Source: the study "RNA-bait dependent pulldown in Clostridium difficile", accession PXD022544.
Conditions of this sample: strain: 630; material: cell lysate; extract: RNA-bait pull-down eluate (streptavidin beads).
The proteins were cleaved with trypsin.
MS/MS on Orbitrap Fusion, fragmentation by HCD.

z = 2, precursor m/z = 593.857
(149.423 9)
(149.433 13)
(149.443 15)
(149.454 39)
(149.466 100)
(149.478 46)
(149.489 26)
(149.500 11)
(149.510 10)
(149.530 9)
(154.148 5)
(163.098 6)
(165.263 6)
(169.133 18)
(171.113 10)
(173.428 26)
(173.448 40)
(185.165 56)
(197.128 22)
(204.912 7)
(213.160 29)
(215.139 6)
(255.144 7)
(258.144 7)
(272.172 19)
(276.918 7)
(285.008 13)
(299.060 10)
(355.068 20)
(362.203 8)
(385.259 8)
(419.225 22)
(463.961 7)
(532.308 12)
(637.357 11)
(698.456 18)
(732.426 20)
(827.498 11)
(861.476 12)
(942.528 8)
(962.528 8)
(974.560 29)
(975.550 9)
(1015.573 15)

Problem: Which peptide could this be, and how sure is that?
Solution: IVIESLIGSQK
Assignment confidence: 99%
Lower-ranked matches: none

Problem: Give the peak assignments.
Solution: 185.165 -> a_2, 213.160 -> b_2, 258.144 -> y_2-17, 362.203 -> y_3, 419.225 -> y_4, 532.308 -> y_5, 732.426 -> y_7, 861.476 -> y_8, 974.560 -> y_9

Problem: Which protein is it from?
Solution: Ribonuclease G (RNase G) (Cytoplasmic axial filament protein) (rng, Q18B21), residues 4 to 14.

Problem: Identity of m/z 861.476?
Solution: Ion y_8 is the peak at m/z 861.476: the last 8 residues (ESLIGSQK), charge 1+.